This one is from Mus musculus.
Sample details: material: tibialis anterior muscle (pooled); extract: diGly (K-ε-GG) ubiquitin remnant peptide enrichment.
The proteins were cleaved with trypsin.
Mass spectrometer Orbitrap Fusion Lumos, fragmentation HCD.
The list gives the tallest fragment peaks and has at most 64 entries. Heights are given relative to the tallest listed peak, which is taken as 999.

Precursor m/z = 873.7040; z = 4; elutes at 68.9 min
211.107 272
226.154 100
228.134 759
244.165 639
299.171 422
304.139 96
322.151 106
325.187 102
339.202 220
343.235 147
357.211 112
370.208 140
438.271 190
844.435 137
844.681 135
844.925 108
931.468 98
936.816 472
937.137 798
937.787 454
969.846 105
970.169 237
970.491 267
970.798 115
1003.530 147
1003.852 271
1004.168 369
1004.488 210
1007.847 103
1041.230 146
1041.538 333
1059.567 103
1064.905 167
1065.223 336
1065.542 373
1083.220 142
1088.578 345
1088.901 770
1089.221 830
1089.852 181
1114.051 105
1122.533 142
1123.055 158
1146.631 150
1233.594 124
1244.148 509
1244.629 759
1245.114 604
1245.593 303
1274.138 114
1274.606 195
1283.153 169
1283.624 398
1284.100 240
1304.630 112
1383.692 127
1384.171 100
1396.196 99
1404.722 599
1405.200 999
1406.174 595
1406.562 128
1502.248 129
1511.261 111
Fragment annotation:
y2	244.165
y3	343.235
y10	1146.631
y20(2+)	1114.051
y22(2+)	1244.148
y25(2+)	1404.722
y25(3+)	936.816
y30(3+)	1088.578
b2	228.134
b3	299.171
b4	370.208
b30(3+)	1083.220
y2-H2O	226.154
y25-NH3(2+)	1396.196
b2-NH3	211.107
b28-NH3(2+)	1502.248
int PSH-H2O	304.139
int PSH	322.151
int AALT	357.211
Possible sequences: {"VQAALTVPSHPYGITLLNC(+57.02)DGHSMTLGWKVPK at M+1": 0.55, "VQAALTVPSHPYGITLLN(+0.98)C(+57.02)DGHSMTLGWKVPK": 0.25, "none of these": 0.20}
A deamidated peptide is hard to tell from a heavier isotope of the unmodified one.
Precursor neutral mass: 3490.787 Da (M+1 peak)